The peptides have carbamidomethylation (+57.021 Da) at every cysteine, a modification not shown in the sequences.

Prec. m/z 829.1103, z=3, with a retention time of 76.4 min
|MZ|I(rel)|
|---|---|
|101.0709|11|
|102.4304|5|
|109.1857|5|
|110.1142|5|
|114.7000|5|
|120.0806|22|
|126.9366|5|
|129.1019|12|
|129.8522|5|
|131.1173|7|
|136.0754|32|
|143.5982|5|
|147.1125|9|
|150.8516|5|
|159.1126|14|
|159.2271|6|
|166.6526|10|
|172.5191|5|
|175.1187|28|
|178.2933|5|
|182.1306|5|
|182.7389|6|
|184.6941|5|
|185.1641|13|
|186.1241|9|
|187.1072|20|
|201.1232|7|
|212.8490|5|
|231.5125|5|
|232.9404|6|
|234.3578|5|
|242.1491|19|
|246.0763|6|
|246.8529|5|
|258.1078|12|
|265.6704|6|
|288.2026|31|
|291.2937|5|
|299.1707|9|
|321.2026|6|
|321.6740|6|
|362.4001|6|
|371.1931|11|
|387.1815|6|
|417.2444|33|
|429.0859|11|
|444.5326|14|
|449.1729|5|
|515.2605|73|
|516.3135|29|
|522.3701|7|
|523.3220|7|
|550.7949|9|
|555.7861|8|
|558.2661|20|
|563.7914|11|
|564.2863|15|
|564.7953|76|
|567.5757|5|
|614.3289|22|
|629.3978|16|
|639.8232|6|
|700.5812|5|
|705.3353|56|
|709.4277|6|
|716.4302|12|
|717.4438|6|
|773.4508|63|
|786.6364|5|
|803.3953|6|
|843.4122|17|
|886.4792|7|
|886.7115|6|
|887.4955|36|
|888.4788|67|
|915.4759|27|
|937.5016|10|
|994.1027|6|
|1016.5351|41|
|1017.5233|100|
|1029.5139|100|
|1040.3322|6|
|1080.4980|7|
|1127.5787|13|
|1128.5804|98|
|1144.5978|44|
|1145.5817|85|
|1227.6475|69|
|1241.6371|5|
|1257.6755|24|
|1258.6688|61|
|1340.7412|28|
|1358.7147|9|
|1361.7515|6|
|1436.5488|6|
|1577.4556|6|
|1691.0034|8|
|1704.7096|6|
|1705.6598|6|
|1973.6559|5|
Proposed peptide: SVYAHFPINVVIQENGSLVEIR at M+1 (confidence 65%) / SVYAHFPINVVIQEN(deam)GSLVEIR (confidence 20%)
Precursor neutral mass: 2484.309 Da (M+1 peak)
Peak assignments for the first candidate:
ion	m/z
y1	175.1187
y2	288.2026
y3	417.2444
y4	516.3135
y5	629.3978
y6	716.4302
y7	773.4508
y8	887.4955
y9	1016.5351
y10	1144.5978
y11	1257.6755
b2	187.1072
b5	558.2661
b6	705.3353
b8	915.4759
b9	1029.5139
b9^2+	515.2605
b10	1128.5804
b10^2+	564.7953
b11	1227.6475
b11^2+	614.3289
b12	1340.7412
y10-18^2+	563.7914
y10-17^2+	564.2863
b10-18^2+	555.7861
a2	159.1126
int. SL	201.1232
int. IQ	242.1491
int. QE	258.1078
int. IQE	371.1931
int. PINVV	523.3220
immonium Q	101.0709
immonium F	120.0806
immonium Y	136.0754
y11 isotope	1258.6688

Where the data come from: The sample was prepared from Homo sapiens. Conditions of this sample: clinical group: histologically normal; time: fetal; material: placenta; extract: SDS-PAGE gel protein fractionation; method: gel fractionation, LTQ Orbitrap Velos; fraction: 21. Proteolysis: trypsin. The method of fragmentation was HCD.